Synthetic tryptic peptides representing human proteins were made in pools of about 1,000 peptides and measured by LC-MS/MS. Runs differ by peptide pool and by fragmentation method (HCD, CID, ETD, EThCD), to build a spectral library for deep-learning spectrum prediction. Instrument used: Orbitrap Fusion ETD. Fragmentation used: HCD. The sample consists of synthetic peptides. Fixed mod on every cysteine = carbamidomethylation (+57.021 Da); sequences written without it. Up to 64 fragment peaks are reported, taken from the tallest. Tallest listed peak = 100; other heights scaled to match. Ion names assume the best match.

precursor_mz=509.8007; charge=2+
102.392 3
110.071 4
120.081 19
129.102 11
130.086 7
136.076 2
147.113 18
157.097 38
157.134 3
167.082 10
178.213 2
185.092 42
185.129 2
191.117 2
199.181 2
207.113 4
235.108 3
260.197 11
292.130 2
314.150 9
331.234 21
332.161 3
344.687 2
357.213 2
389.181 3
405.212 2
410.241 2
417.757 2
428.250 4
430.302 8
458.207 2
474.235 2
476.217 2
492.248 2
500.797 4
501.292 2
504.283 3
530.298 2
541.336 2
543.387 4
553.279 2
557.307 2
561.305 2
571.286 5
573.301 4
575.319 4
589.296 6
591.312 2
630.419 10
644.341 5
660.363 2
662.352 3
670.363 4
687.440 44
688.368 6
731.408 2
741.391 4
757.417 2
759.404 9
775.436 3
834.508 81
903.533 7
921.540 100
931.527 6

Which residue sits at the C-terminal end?
That is lysine (K).

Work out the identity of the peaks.
147.113 y1, 260.197 y2, 331.234 y3, 430.302 y4, 543.387 y5, 630.419 y6, 687.440 y7, 834.508 y8, 417.757 y8 2+, 921.540 y9, 185.092 b2, 332.161 b3, 389.181 b4, 476.217 b5, 589.296 b6, 688.368 b7, 759.404 b8, 129.102 y1-H2O, 130.086 y1-NH3, 903.533 y9-H2O, 167.082 b2-H2O, 314.150 b3-H2O, 458.207 b5-H2O, 571.286 b6-H2O, 741.391 b8-H2O, 157.097 a2, 561.305 a6, 660.363 a7, 731.408 a8, 500.797 precursor-H2O 2+, 501.292 precursor-NH3 2+, 157.134 int AL-CO, 185.129 int AL, 207.113 int SF-CO, 235.108 int SF, 292.130 int SFG, 357.213 int GSLV, 405.212 int FGSL, 120.081 imm(F)

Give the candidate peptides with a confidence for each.
PSFGSLVALK
ID confidence: 99%
Runners-up: nothing close

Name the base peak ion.
m/z 921.540 is due to y9, that is, the last 9 residues (SFGSLVALK), charge 1+.

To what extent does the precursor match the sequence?
Theoretical m/z 509.8002; mass error +0.9 ppm.

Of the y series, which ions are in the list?
y1, y2, y3, y4, y5, y6, y7, y8 and y9.

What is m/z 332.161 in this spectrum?
The signal at m/z 332.161 is annotated b3: the first 3 residues (PSF), charge 1+.